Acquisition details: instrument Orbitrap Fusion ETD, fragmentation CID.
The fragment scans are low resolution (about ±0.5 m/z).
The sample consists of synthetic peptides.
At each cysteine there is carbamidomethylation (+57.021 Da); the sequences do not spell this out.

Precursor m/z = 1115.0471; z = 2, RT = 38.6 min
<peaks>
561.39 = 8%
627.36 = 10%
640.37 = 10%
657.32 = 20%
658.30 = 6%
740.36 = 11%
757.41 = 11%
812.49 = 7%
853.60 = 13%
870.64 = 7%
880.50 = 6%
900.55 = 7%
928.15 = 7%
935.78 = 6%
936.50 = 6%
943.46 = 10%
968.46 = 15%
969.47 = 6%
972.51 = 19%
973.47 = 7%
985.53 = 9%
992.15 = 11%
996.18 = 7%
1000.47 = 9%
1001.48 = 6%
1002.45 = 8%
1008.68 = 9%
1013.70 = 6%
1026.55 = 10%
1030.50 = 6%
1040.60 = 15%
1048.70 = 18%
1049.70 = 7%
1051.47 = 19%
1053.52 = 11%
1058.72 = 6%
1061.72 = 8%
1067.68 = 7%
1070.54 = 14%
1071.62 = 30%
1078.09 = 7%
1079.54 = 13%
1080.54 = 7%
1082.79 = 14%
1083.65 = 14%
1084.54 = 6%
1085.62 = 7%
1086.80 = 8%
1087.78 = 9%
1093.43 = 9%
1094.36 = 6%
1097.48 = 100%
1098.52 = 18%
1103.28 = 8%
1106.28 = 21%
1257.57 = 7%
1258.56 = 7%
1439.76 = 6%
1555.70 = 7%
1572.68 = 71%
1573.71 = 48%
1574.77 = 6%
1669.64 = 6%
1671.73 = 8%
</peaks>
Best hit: MVQAQVPNQTCPNTVWKID
P(correct): 0.99
Molecular formula: C96H153N27O30S2
Monoisotopic mass: 2228.0718 Da
Precursor error: +3.5 ppm
Explained intensity: 51%
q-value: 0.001
Neutral mass: 2228.080 Da
Termini: one end was not made by the enzyme
Identified fragments:
m/z 561.39: y4
m/z 972.51: y8
m/z 1572.68: y13
m/z 1671.73: y14
m/z 900.55: y15^2
m/z 657.32: b6
m/z 1097.48: b10
m/z 1257.57: b11
m/z 992.15: b17^2
m/z 1048.70: b18^2
m/z 1555.70: y13-NH3
m/z 640.37: b6-NH3
m/z 1079.54: b10-H2O
m/z 968.46: a9
m/z 1106.28: precursor-H2O^2
m/z 658.30: b6 M+1
m/z 973.47: y8 M+1
m/z 1098.52: b10 M+1
m/z 1258.56: b11 M+1
m/z 1573.71: y13 M+1